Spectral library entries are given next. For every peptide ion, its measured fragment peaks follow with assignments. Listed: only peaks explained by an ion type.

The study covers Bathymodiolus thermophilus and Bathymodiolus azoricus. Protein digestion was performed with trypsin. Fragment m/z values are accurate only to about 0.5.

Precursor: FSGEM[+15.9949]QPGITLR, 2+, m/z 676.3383
	656.44 / 100% "y6"
	389.35 / 43% "y3"
	667.29 / 41% "parent-H2O²⁺"
	657.46 / 35% "y6 isotope"
	963.43 / 25% "b9"
	784.43 / 22% "y7"
	559.21 / 22% "y5 or y10²⁺"
	603.05 / 20% "y11²⁺"
	931.59 / 18% "y8"
	696.32 / 16% "b6"
	550.37 / 12% "b5-H2O or y10-H2O²⁺"
	568.32 / 9% "b5"
	964.46 / 9% "b9 isotope"
	785.60 / 6% "y7 isotope"
	1117.56 / 6% "y10"
	1064.59 / 6% "b10"
	793.48 / 5% "b7"
	403.25 / 5% "b4-H2O"
	390.38 / 5% "y3 isotope"
	932.41 / 4% "y8 isotope"
	288.29 / 4% "y2"
	1177.63 / 4% "b11"
	421.26 / 3% "b4"
	502.41 / 3% "y4"
	945.37 / 3% "b9-H2O"
	946.49 / 3% "b9-NH3"
ID confidence: confident, 99%